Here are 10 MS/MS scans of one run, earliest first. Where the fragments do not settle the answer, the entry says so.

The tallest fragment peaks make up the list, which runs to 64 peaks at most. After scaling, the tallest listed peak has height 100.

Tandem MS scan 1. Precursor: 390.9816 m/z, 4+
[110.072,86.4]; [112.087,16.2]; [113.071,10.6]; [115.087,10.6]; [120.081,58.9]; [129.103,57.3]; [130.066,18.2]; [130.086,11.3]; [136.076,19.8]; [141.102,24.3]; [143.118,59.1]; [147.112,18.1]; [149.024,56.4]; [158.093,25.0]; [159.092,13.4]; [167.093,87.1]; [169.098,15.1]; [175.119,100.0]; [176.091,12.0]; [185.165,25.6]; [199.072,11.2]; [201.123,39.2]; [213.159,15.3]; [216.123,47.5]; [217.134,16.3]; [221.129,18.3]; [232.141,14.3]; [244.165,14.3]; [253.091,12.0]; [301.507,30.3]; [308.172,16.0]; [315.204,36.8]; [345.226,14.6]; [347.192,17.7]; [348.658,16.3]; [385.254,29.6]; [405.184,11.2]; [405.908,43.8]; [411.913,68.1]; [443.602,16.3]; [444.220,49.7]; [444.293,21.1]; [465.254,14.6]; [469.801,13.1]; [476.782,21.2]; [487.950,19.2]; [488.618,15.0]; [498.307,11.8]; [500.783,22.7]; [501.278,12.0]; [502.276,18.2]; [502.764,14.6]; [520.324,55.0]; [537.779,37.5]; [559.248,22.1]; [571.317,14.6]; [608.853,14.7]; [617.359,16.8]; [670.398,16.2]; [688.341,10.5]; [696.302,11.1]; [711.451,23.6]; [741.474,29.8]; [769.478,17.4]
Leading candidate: [+57.0215]-VDIHTARPGIVIGR
Certainty: low
Alternative assignments: VDIH[+57.0215]TARPGIVIGR [very low]
The peaks do not settle the modification site.
Marked peaks, taking the likeliest candidate: imm(H) at 110.07; imm(R-NH3) at 112.09; a1 at 129.10; y1-NH3 at 158.09; y1 at 175.12; y2 at 232.14; y3 at 345.23; y4 at 444.29; b8-H2O 2+ at 465.25; y9 2+ at 469.80; b9 2+ at 502.76; y10 2+ at 520.32; b11 2+ at 608.85; y7 at 711.45

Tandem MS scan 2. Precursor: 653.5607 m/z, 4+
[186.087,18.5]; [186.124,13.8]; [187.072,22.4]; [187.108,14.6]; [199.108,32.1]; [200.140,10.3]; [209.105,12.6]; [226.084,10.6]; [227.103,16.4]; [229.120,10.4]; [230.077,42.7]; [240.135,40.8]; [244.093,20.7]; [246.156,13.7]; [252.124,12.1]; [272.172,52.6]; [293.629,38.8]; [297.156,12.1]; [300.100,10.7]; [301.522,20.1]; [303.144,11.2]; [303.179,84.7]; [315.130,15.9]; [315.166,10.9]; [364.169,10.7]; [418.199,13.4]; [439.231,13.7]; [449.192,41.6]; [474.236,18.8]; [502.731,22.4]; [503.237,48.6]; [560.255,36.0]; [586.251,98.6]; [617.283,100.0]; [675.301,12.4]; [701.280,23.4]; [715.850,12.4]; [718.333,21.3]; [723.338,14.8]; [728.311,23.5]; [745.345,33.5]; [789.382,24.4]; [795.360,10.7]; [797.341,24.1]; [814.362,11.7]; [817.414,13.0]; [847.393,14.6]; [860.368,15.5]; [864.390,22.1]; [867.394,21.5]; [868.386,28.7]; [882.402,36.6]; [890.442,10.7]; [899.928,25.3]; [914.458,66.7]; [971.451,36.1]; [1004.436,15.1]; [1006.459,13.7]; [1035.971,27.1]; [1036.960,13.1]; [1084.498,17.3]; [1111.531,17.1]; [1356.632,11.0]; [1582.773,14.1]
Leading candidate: AGGEKPEGSGYFYRPTVLDHC[+57.0215]NR isolated at M+1
Certainty: high
Alternative assignments: none
Molecular formula: C113H168N34O36S; Backbone bonds with an ion: 12 of 22
Marked peaks: b3 at 186.09; internal-GGE-H2O at 226.08; internal-GGE at 244.09; y4 2+ at 293.63; internal-GEK-H2O at 297.16; b4 at 315.13; internal-GEK at 315.17; y3 at 449.19; y4 at 586.25; y5 at 701.28; y11 2+ at 715.85; y18 3+ at 723.34; y12 2+ at 789.38; b9-H2O at 795.36; y6-NH3 at 797.34; y6 at 814.36; y16 2+ at 971.45; y17 2+ at 1035.97; y18 2+ at 1084.50; y9 at 1111.53

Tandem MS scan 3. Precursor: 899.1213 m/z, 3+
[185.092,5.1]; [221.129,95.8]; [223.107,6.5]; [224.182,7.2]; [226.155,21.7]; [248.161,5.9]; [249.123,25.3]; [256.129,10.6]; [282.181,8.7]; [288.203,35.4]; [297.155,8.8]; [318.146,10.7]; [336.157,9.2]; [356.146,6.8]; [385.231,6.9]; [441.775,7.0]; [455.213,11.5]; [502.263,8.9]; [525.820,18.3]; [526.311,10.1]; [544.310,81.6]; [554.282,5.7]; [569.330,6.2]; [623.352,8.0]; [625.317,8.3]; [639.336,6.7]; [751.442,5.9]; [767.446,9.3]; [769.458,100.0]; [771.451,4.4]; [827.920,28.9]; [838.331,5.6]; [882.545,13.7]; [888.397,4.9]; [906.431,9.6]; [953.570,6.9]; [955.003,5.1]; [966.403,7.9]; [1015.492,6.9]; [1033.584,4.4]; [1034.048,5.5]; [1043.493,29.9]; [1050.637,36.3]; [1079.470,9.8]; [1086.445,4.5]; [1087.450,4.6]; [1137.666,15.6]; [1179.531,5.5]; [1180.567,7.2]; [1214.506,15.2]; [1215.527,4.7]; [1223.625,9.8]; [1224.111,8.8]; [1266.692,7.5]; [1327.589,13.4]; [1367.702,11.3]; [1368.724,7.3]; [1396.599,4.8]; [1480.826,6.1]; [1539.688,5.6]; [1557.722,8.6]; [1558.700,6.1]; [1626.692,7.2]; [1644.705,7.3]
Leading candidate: TFSYEGTHYQLTESPALPKPAQTK isolated at M+1
Certainty: high
Alternative assignments: none
Molecular formula: C122H184N30O39; Backbone bonds with an ion: 15 of 23
Marked peaks: internal-SP at 185.09; a2 at 221.13; internal-PK at 226.16; y2 at 248.16; b2 at 249.12; internal-SPA at 256.13; internal-PAL at 282.18; internal-PAQ at 297.16; b3-H2O at 318.15; b3 at 336.16; y7 2+ at 385.23; y8 2+ at 441.78; y10 2+ at 525.82; y5 at 544.31; y11 2+ at 569.33; internal-PKPAQT at 623.35; y7-H2O at 751.44; y7 at 769.46; y8 at 882.55; y9 at 953.57; y17 2+ at 955.00; y10-NH3 at 1033.58; y19 2+ at 1034.05; y10 at 1050.64; b9 at 1086.45; b9 13C at 1087.45; y11 at 1137.67; b10 at 1214.51; y22 2+ at 1223.63; b22 2+ at 1224.11; y12 at 1266.69; b11 at 1327.59; y14 at 1480.83; b13-H2O at 1539.69; b14-H2O at 1626.69; b14 at 1644.71

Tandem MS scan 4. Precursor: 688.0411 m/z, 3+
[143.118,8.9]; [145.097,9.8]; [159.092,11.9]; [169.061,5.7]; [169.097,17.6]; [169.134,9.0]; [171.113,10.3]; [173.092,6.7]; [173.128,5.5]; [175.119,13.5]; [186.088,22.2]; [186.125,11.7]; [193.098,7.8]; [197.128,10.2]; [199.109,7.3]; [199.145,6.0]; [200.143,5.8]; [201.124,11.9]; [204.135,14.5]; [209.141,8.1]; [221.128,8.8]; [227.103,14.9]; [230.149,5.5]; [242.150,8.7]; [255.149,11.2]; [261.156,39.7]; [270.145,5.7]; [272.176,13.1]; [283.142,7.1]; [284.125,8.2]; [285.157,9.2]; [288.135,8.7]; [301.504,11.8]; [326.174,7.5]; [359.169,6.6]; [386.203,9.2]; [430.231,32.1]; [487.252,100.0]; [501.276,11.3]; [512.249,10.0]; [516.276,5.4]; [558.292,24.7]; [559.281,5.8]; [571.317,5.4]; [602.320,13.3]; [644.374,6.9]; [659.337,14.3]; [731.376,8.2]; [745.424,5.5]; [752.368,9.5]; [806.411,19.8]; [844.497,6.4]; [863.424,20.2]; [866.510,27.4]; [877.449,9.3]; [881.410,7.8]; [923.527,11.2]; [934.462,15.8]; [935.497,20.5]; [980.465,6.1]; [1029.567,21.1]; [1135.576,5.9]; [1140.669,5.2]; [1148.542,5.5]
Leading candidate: ANVTKPVVGYVAGFTAPEGK[+57.0215]
Certainty: medium
Alternative assignments: ANVTKPVVGYVAGFTAPE[+57.0215]GK [very low]
The peaks do not settle the modification site.
Marked peaks, taking the likeliest candidate: internal-VA-CO at 143.12; internal-TA-CO at 145.10; b2-NH3 at 169.06; internal-AP at 169.10; internal-PV-CO at 169.13; internal-VA at 171.11; internal-TA at 173.09; internal-VT-CO at 173.13; b2 at 186.09; y1-H2O at 186.13; internal-PV at 197.13; internal-PE-CO at 199.11; internal-VV at 199.15; internal-VT at 201.12; y1 at 204.14; internal-PE at 227.10; internal-TK at 230.15; y2 at 261.16; internal-TAP at 270.15; internal-PEG at 284.13; b3 at 285.16; b4 at 386.20; y4 at 487.25; y5 at 558.29; y6 at 659.34; y7 at 806.41; y8 at 863.42; b9 at 866.51; y9 at 934.46; b10 at 1029.57

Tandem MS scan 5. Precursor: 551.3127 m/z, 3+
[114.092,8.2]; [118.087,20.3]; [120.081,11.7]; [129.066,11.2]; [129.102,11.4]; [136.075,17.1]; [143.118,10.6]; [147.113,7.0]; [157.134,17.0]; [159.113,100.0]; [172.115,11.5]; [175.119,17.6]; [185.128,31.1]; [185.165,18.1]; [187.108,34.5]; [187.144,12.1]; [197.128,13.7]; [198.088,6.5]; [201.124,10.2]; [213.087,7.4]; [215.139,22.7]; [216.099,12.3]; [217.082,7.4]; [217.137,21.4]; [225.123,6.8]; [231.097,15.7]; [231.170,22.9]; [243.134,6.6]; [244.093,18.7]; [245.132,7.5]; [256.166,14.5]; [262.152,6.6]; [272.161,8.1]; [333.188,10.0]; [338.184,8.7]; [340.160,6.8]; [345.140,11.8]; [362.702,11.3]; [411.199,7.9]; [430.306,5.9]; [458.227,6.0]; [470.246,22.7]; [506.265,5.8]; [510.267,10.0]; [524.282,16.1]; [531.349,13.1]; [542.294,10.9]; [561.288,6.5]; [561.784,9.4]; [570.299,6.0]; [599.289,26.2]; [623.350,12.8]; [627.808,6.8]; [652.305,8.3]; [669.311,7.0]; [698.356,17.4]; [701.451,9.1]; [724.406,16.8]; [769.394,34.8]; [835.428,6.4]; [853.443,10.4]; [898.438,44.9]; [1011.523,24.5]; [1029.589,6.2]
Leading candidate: TNVGHLEGAAGITGLLK isolated at M+1
Certainty: fairly high
Alternative assignments: none
Molecular formula: C72H123N21O23; Backbone bonds with an ion: 7 of 16
Marked peaks: y1-H2O at 129.10; y1 at 147.11; y3 2+ at 187.14; b2-H2O at 198.09; b2 at 216.10; y4 at 430.31; y5 at 531.35; y7 at 701.45; y11 at 1029.59

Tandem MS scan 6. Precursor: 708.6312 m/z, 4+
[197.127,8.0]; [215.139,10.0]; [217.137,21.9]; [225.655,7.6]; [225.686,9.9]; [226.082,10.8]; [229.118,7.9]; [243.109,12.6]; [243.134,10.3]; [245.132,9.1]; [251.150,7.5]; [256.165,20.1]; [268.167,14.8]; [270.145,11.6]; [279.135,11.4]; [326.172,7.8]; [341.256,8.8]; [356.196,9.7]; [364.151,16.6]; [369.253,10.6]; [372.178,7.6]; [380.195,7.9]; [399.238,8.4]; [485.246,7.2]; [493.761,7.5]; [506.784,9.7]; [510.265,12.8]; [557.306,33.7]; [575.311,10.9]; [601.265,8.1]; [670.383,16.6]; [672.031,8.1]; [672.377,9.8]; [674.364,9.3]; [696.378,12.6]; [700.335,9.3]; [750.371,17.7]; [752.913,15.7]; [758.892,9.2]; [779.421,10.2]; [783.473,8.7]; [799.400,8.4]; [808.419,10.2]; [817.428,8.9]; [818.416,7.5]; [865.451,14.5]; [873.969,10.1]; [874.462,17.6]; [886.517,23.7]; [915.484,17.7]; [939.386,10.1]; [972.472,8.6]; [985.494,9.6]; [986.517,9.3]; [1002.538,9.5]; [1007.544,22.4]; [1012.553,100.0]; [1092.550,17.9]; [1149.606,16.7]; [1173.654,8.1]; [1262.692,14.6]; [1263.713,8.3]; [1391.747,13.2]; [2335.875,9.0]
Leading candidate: LMGETSVVPAVNQIELHPQLQQSGVR isolated at M+1
Certainty: fairly high
Alternative assignments: none
Molecular formula: C122H204N36O39S; Backbone bonds with an ion: 11 of 25
Marked peaks: internal-VP at 197.13; internal-IE-CO at 215.14; a2 at 217.14; internal-NQ at 243.11; internal-IE at 243.13; b2 at 245.13; internal-LH at 251.15; internal-VPA at 268.17; internal-ELH at 380.20; y9 2+ at 506.78; internal-PAVNQ at 510.27; y10 2+ at 575.31; b6-H2O at 601.27; y18 3+ at 672.03; y6 at 674.36; y12 2+ at 696.38; b7-H2O at 700.34; y13 2+ at 752.91; b8-H2O at 799.40; y14-NH3 2+ at 808.42; b8 at 817.43; y15-NH3 2+ at 865.45; y15 2+ at 873.97; y8 at 915.48; b10 at 985.49; y18 2+ at 1007.54; y9 at 1012.55; y10 at 1149.61; y11 at 1262.69; y12 at 1391.75

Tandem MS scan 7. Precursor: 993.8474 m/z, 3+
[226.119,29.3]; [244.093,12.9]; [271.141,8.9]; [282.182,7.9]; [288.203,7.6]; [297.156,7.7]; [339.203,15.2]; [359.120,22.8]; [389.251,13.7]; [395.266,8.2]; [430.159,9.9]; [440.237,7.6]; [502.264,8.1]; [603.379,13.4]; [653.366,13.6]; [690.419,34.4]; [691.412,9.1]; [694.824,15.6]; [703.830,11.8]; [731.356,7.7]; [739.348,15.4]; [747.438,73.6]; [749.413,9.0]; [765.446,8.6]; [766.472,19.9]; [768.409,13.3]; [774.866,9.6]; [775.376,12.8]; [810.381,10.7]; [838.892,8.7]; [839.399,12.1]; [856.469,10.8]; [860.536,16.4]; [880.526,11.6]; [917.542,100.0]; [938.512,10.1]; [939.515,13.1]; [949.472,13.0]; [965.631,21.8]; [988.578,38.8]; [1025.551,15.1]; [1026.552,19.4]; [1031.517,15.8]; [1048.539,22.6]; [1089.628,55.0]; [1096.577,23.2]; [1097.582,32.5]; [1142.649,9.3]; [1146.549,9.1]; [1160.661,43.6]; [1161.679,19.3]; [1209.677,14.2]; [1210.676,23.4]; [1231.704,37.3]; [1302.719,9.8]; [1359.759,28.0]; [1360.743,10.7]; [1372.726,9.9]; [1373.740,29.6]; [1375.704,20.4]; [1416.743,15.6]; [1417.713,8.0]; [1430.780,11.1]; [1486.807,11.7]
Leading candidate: QVAVDHVEAVDQDAAAGAAATAGLGSTLTLR isolated at M+1
Certainty: high
Alternative assignments: none
Molecular formula: C125H208N38O46; Backbone bonds with an ion: 17 of 30
Marked peaks: internal-DQ at 244.09; internal-AAAG at 271.14; y2 at 288.20; internal-DQD at 359.12; y3 at 389.25; internal-DQDA at 430.16; y5 at 603.38; y6 at 690.42; b13-H2O 2+ at 694.82; b13 2+ at 703.83; b14 2+ at 739.35; y7 at 747.44; b15 2+ at 774.87; b16 2+ at 810.38; b17 2+ at 838.89; b17 2+ 13C at 839.40; y9 at 917.54; b9 at 949.47; y10 at 988.58; b10-NH3 at 1031.52; b10 at 1048.54; y11 at 1089.63; y12-H2O at 1142.65; b11-NH3 at 1146.55; y12 at 1160.66; y13 at 1231.70; y14 at 1302.72; y15 at 1359.76; y30-H2O 2+ at 1416.74; y16 at 1430.78

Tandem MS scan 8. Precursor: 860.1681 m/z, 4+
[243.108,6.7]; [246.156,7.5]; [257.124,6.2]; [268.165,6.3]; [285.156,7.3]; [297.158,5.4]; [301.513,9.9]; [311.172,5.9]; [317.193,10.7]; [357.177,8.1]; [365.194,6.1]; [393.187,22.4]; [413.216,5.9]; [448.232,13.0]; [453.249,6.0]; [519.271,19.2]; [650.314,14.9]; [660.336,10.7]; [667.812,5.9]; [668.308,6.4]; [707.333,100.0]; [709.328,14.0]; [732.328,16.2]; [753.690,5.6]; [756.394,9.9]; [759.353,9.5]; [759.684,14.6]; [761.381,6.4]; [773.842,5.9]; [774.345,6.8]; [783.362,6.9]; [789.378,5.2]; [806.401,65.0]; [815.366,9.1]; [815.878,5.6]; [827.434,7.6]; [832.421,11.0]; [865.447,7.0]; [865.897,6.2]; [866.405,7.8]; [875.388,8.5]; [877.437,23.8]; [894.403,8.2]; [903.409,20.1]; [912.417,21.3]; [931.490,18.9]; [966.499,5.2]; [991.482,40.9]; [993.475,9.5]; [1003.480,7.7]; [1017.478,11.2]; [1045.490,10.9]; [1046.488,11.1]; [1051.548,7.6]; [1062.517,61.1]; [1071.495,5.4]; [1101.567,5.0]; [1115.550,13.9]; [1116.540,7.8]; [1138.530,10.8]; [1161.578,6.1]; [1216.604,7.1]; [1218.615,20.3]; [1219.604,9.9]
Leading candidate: TPGHPEYGHTTGVETTTGPLGQGVANAVGMAMAAR isolated at M+1
Certainty: high
Alternative assignments: none
Molecular formula: C145H230N44O49S2; Backbone bonds with an ion: 18 of 34; Protein's organism: Streptomyces peucetius
Marked peaks: internal-GQG at 243.11; y2 at 246.16; internal-ANA at 257.12; internal-GPL at 268.17; internal-QGV at 285.16; y3 at 317.19; internal-TTGP at 357.18; a4 at 365.19; b4 at 393.19; y4 at 448.23; internal-PLGQG at 453.25; y5 at 519.27; y6 at 650.31; b13 2+ at 667.81; b13 2+ 13C at 668.31; y7 at 707.33; b14 2+ at 732.33; b23 3+ at 759.35; b23 3+ 13C at 759.68; b15-H2O 2+ at 773.84; b15-H2O 2+ 13C at 774.35; y8-NH3 at 789.38; y8 at 806.40; y9 at 877.44; b18-H2O 2+ at 903.41; b18 2+ at 912.42; y10 at 991.48; b20 2+ at 1017.48; y11-NH3 at 1045.49; y11-NH3 13C at 1046.49; y11 at 1062.52; y23 2+ at 1101.57; b23 2+ at 1138.53; y12 at 1161.58; y13 at 1218.62

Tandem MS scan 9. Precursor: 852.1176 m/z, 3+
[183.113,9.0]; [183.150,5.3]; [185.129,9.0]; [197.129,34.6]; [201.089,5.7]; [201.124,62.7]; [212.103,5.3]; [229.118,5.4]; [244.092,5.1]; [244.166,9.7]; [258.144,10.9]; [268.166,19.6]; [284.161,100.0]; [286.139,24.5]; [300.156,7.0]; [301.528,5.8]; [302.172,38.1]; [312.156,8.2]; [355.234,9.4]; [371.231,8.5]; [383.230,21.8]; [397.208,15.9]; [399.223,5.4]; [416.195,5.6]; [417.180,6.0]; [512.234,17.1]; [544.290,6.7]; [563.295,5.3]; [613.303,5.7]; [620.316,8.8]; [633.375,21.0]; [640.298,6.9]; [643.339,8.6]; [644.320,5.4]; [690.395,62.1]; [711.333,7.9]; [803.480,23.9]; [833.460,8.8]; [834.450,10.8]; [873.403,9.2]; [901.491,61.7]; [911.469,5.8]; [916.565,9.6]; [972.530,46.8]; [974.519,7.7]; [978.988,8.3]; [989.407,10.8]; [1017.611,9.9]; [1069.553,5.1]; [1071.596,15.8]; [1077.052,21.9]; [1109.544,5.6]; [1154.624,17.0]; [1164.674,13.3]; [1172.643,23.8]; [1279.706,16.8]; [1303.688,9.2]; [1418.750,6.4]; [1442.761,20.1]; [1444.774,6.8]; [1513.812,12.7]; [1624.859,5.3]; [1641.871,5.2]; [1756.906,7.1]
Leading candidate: TVTVPVAEDQAYDFTIIGPGGFKK isolated at M+1
Certainty: high
Alternative assignments: none
Molecular formula: C118H181N27O36; Backbone bonds with an ion: 15 of 23
Marked peaks: b2-H2O at 183.11; internal-VP at 197.13; internal-AE at 201.09; b2 at 201.12; internal-GPG at 212.10; internal-DQ at 244.09; internal-PVA at 268.17; b3-H2O at 284.16; internal-VAE at 300.16; b3 at 302.17; b4-H2O at 383.23; internal-PVAE at 397.21; internal-PVAED at 512.23; y6 at 633.38; internal-PVAEDQ at 640.30; y7 at 690.40; y8 at 803.48; y9 at 916.57; y18 2+ at 978.99; y10 at 1017.61; y20 2+ at 1077.05; y11 at 1164.67; y12 at 1279.71; y13 at 1442.76; y14 at 1513.81; y15 at 1641.87; y16 at 1756.91

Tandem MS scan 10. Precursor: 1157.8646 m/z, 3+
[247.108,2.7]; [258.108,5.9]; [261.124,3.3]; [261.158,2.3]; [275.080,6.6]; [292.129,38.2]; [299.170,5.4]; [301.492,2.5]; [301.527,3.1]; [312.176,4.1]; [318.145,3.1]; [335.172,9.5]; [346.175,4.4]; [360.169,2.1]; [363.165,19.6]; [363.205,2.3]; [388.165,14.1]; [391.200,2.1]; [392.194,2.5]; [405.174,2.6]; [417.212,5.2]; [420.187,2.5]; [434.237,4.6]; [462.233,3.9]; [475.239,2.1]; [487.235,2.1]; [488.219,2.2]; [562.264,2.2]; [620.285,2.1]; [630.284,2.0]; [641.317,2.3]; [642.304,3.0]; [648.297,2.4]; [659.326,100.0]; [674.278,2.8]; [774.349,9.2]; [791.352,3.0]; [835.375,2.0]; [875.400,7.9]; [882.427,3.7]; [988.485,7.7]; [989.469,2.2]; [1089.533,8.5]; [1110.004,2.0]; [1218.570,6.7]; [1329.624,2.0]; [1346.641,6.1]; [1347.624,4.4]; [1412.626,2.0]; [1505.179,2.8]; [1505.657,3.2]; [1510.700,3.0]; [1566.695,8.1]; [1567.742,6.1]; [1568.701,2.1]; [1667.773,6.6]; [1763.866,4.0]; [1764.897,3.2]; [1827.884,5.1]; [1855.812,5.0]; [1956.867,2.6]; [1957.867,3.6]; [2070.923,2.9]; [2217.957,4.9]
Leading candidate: AYGAVGETFGEAVFNTGMTGYQETLTDPSYHR isolated at M+2
Certainty: high
Alternative assignments: none
Molecular formula: C153H221N39O52S; Backbone bonds with an ion: 20 of 31; Protein's organism: Streptomyces peucetius
Marked peaks: internal-QE at 258.11; b3 at 292.13; y2 at 312.18; a4 at 335.17; b4 at 363.17; internal-FGEA at 405.17; internal-FNTG at 420.19; a5 at 434.24; b5 at 462.23; y3 at 475.24; y4 at 562.26; b7-H2O at 630.28; y5-H2O at 641.32; y5-NH3 at 642.30; b7 at 648.30; y5 at 659.33; y6 at 774.35; y7 at 875.40; y8 at 988.49; y9 at 1089.53; y10 at 1218.57; y11-NH3 at 1329.62; y11 at 1346.64; y13 at 1566.70; y14 at 1667.77; y16 at 1855.81; y17 at 1956.87; y17 13C at 1957.87; y18 at 2070.92; y19 at 2217.96

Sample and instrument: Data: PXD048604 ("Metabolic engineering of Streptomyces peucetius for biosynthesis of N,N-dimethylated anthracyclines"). Derived from Streptomyces peucetius subsp. caesius. Peptides were produced with trypsin as the protease. Fragment spectra were generated by HCD and measured on Q Exactive HF.